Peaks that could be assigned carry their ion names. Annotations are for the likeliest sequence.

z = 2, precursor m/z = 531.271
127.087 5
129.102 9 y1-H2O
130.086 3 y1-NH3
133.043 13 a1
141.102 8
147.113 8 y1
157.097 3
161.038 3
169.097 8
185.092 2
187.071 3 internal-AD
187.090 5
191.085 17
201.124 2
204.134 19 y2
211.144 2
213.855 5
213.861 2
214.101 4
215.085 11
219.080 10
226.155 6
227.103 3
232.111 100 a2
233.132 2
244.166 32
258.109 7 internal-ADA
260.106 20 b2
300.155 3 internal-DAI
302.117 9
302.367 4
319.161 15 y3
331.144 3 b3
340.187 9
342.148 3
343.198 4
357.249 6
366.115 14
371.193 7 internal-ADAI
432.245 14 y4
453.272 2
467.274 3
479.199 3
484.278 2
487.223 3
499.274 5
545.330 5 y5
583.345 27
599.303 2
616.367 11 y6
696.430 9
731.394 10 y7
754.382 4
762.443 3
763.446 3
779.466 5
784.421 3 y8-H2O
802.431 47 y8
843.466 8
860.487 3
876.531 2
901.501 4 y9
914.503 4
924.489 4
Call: C(+57.02)VADAILDGK (confidence 99%)
Formula: C44H76N12O16S
Matched intensity: 53%
Backbone bonds with an ion: 9 of 9
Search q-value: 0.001
Protein: Small ribosomal subunit protein uS2 (rpsB, Q5ZUS8)
Protein's organism: Legionella pneumophila
Measured neutral mass: 1060.527 Da
Residues the ladder does not order: none

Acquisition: The sample is from Legionella pneumophila. The protein sample was treated with trypsin for digestion. Note that the data were acquired on Q Exactive with HCD fragmentation.